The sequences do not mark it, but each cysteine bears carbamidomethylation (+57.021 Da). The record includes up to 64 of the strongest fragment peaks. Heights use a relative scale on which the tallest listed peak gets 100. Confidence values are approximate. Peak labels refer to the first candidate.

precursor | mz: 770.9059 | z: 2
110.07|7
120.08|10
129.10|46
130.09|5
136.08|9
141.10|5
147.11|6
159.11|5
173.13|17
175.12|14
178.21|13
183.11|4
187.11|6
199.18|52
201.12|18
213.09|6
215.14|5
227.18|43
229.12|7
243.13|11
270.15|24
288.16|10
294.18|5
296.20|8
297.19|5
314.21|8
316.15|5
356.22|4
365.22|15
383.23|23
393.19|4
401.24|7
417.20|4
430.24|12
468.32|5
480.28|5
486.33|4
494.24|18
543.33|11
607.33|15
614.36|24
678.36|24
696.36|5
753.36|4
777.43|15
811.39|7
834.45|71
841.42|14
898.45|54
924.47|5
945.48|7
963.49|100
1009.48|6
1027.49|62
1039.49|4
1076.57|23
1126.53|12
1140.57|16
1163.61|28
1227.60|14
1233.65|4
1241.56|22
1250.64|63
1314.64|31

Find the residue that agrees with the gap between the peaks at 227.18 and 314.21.
The gap is 87.03, which matches serine (S), residue mass 87.03.

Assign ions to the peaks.
175.12 is y1; 393.19 is y3; 494.24 is y4; 607.33 is y5; 678.36 is y6; 841.42 is y7; 898.45 is y8; 1027.49 is y9; 1140.57 is y10; 1227.60 is y11; 1314.64 is y12; 227.18 is b2; 314.21 is b3; 401.24 is b4; 430.24 is y4-CH4SO; 543.33 is y5-CH4SO; 614.36 is y6-CH4SO; 777.43 is y7-CH4SO; 834.45 is y8-CH4SO; 963.49 is y9-CH4SO; 1009.48 is y9-H2O; 1076.57 is y10-CH4SO; 1163.61 is y11-CH4SO; 1250.64 is y12-CH4SO; 296.20 is b3-H2O; 383.23 is b4-H2O; 199.18 is a2; 270.15 is int. LSS-H2O; 288.16 is int. LSS; 417.20 is int. SSIE; 136.08 is Y immonium

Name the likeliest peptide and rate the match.
LLSSIEGYAITAM(ox)R [99%]

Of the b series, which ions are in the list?
b2, b3 and b4.

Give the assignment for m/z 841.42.
m/z 841.42 is labelled y7, which refers to the last 7 residues (YAITAMR), charge 1+.